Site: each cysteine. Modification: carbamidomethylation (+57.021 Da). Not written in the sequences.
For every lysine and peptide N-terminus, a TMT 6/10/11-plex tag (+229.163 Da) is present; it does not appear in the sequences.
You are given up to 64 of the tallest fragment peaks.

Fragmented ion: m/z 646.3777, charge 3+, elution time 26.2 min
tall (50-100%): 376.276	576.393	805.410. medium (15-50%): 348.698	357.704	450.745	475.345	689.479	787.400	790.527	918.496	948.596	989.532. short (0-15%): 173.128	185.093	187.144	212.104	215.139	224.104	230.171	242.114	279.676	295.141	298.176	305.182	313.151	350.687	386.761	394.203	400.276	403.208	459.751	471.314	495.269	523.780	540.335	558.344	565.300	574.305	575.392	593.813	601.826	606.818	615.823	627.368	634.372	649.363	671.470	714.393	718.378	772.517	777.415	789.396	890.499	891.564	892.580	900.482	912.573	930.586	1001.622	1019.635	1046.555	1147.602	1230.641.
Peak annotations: y1 at 376.276, y2 at 475.345, y3 at 576.393, y4 at 689.479, y5 at 790.527, y7 at 948.596, y8 at 1019.635, b2 at 400.276, b3 at 471.314, b4 at 558.344, b5 at 718.378, b6 at 805.410, b7 at 918.496, b8 at 989.532, b9 at 1046.555, b10 at 1147.602, y4-H2O at 671.470, y5-H2O at 772.517, y5-H2O^2 at 386.761, y7-H2O at 930.586, y8-H2O at 1001.622, b4-H2O at 540.335, b6-H2O at 787.400, b7-H2O at 900.482, b11-H2O at 1230.641, a6 at 777.415, a7 at 890.499, int(TL-CO) at 187.144, int(TL) at 215.139, whole tag at 230.171
Candidate peptides:
* GLASCSLAGTTLTVK: high, 99%
Chemical formula: C78[13C]8H151N19[15N]2O26S; Cleavages seen: 13 of 14; Residues whose order the peaks leave open: G1-L2

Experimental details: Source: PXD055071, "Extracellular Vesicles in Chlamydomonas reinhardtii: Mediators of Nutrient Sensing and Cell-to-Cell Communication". The biological source of the sample is Chlamydomonas reinhardtii. Conditions of this sample: material: extracellular vesicles from culture medium. The digesting enzyme was trypsin. How were the spectra acquired? On Orbitrap Fusion, using HCD.